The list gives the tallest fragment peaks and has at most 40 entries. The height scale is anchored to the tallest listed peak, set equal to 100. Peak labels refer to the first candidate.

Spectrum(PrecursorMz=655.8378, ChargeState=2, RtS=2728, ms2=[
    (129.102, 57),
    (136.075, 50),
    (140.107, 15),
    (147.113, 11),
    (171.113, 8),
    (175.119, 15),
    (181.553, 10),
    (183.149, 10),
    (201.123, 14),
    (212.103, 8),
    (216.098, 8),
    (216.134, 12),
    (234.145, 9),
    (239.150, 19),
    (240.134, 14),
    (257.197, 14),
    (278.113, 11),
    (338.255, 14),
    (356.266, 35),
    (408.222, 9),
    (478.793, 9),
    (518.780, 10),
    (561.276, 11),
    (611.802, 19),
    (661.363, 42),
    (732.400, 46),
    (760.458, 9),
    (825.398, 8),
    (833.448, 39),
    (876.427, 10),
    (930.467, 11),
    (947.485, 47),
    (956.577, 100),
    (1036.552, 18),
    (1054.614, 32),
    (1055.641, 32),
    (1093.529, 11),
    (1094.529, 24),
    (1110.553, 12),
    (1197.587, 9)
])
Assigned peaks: 136.075 imm. Y, 175.119 y1, 201.123 b2, 408.222 y7-H2O++, 661.363 y5, 732.400 y6, 833.448 y7, 930.467 y8-NH3, 947.485 y8, 1093.529 y9-NH3, 1110.553 y9, 1197.587 y10
Possible sequences:
* LSYNTASNK[Propionyl]TR 90%
PTMs: propionylation on K9; Formula: C55H91N17O20; Intensity explained: 36%; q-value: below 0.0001; From protein: Large ribosomal subunit protein eL34 (RPL34, P49207); Residues: 11-21; Order not shown by the fragments: S7-T10

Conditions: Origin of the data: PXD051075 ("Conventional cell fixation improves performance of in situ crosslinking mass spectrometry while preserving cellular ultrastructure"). The study's record names Escherichia coli and Homo sapiens. Protease for the digest: trypsin. Measured on Orbitrap Eclipse (HCD).